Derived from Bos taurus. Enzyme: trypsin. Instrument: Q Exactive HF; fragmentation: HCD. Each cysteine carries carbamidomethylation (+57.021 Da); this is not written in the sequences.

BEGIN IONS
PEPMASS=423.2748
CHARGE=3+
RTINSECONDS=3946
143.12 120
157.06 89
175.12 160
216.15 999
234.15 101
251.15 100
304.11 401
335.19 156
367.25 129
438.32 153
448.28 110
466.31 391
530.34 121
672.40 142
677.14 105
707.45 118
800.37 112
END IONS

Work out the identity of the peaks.
- y2 +SK, 234.15
- y3 +T, 335.19
- y4 +I, 448.28
- b3 +RPL, 367.25
- b4 +V, 466.31
- y6-17, 672.40
- a4, 438.32

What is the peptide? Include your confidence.
RPLVLQLITSK (prob. 0.99)

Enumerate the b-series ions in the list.
b3 and b4.